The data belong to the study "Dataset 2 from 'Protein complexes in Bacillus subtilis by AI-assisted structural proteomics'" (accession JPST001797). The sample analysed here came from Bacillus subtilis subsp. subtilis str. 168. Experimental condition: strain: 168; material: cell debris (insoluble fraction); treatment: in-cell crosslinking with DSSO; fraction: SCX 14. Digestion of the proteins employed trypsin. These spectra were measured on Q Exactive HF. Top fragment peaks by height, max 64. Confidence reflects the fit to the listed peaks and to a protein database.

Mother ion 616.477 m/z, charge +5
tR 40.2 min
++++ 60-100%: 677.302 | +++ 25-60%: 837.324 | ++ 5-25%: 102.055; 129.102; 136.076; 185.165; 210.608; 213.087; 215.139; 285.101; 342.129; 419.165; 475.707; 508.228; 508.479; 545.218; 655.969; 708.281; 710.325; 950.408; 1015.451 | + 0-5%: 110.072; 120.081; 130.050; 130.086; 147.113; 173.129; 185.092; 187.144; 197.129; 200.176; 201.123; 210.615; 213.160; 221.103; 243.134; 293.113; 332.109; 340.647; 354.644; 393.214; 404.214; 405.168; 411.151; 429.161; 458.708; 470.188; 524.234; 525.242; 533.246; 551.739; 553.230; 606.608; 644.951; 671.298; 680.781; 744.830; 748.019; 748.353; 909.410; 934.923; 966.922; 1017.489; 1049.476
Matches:
#1 M(ox)HPYYEIVPDESIKEEGESDKEYM(ox)K	0.99
Mods: oxidation on M1 and oxidation on M24; Taxon: Bacillus subtilis; Precursor neutral mass: 3077.349 Da; Residues whose order the peaks leave open: M1-H2, P3-Y4, E11-I13, G17-E18, S19-M24
Fragment annotation:
E immonium: 102.055
H immonium: 110.072
y1-H2O: 129.102
y1-NH3: 130.086
Y immonium: 136.076
y1: 147.113
SI-CO internal: 173.129
PD-CO internal: 185.092
IV-CO internal: 185.165
VP internal: 197.129
SI internal: 201.123
PD internal: 213.087
IV internal: 213.160
EI-CO internal: 215.139
b2-CH4SO: 221.103
EI internal: 243.134
b2: 285.101
YE internal: 293.113
DES internal: 332.109
PDE internal: 342.129
b5++: 354.644
y3-CH4SO: 393.214
b6++: 419.165
PDES internal: 429.161
y7++: 458.708
b7++: 475.707
b8++: 525.242
b4: 545.218
y9++: 551.739
PYYE internal: 553.230
y15+++: 606.608
y16+++: 644.951
y17+++: 677.302
y11++: 680.781
b5: 708.281
y18+++: 710.325
y12++: 744.830
y19+++: 748.019
y19+++ 13C: 748.353
b6: 837.324
y15++: 909.410
y16-CH4SO++: 934.923
b7: 950.408
y16++: 966.922
y17++: 1015.451
b8: 1049.476